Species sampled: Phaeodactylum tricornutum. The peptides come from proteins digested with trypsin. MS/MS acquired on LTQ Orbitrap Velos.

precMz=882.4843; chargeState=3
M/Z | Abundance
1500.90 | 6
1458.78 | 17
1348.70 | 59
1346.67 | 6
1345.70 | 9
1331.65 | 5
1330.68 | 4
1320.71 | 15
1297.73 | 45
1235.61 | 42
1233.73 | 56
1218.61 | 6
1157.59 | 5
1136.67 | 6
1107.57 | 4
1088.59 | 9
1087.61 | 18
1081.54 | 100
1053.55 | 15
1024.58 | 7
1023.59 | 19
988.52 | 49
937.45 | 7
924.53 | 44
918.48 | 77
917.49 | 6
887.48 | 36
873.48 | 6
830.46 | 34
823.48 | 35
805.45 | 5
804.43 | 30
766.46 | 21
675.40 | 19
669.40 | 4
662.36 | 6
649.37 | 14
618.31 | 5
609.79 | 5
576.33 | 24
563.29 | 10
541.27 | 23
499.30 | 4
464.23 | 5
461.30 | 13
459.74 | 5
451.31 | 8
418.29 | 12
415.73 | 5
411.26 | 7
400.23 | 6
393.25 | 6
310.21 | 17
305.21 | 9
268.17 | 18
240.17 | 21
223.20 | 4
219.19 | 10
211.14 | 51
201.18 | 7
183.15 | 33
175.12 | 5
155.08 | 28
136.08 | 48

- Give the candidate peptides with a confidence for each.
  [iTRAQ8plex]-GVDVENYPGLPLVTGPAVVAAM[Oxidation]R (prob. 99%)

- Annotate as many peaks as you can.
  136.08 [Y immonium], 155.08 [int(PG)], 175.12 [y1], 183.15 [int(LP-28)], 211.14 [int(LP)], 268.17 [int(PGL)], 310.21 [int(PLV)], 400.23 [y4-64], 411.26 [int(PLVT)], 415.73 [y8^2+], 461.30 [b2], 464.23 [y4], 499.30 [y5-64], 563.29 [y5], 576.33 [b3], 649.37 [y13^2+], 662.36 [y6], 669.40 [y7-64], 675.40 [b4], 766.46 [y8-64], 804.43 [b5], 823.48 [y9-64], 830.46 [y8], 887.48 [y9], 918.48 [b6], 924.53 [y10-64], 988.52 [y10], 1023.59 [y11-64], 1053.55 [a7], 1081.54 [b7], 1136.67 [y12-64], 1218.61 [b9-17], 1233.73 [y13-64], 1235.61 [b9], 1297.73 [y13], 1320.71 [a10], 1330.68 [b10-18], 1348.70 [b10]

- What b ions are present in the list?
  b2, b3, b4, b5, b6, b7, b9 and b10.

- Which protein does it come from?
  Thioredoxin domain-containing protein (PHATRDRAFT_56519, B7G445), residues 363 to 385.

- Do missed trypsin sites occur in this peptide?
  No missed sites.

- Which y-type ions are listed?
  y1, y4, y5, y6, y8, y9, y10 and y13.